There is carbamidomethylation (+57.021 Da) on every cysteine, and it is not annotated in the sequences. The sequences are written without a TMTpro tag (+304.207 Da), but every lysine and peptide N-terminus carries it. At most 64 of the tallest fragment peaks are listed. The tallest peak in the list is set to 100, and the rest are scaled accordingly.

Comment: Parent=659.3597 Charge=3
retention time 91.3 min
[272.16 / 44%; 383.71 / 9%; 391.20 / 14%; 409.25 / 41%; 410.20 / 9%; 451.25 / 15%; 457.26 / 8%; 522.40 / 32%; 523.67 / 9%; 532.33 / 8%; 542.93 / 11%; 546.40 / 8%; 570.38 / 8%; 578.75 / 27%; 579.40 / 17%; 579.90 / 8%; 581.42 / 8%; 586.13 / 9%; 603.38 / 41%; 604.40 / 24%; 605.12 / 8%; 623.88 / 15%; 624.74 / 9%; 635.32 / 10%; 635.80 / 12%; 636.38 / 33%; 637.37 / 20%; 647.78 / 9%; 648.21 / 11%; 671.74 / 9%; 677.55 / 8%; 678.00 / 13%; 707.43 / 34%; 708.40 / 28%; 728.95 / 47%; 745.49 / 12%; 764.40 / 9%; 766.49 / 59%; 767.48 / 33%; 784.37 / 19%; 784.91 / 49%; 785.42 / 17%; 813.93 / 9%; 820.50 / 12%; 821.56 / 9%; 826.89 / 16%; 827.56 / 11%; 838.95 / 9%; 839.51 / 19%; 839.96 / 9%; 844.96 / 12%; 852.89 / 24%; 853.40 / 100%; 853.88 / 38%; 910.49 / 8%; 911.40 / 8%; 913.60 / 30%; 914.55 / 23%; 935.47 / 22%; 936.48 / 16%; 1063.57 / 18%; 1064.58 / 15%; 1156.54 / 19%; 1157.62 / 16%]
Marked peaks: y2 272.16 | y3-H2O 391.20 | y3 409.25 | y3 iso1 410.20 | y4 522.40 | y9++ 532.33 | b7++ 578.75 | b3 603.38 | b8++ 635.32 | y5 636.38 | y6 707.43 | b4 766.49 | b4 iso1 767.48 | b11++ 784.91 | y7 820.50 | b12++ 853.40 | b5 913.60 | y8 935.47 | y8 iso1 936.48 | y9 1063.57 | y9 iso1 1064.58 | b7 1156.54 | b7 iso1 1157.62
Ranking:
* LANYFQDLANLHPR | 0.99
Modifications: only the fixed ones | Formula: C84[13C]7H139N23[15N]2O24 | Cleavages seen: 10 of 13 | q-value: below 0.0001 | Organism: Streptomyces formicae | Neutral mass: 1975.057 Da

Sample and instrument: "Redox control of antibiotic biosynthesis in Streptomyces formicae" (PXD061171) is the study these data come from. The sample material stems from Streptomyces formicae. Sample details: material: whole-cell biomass; medium: SFM agar; time: 5 days growth. The protein sample was treated with trypsin for digestion. The spectra come from Orbitrap Eclipse, and fragmentation was by CID. Fragment masses are of low resolution, good to about 0.5 m/z.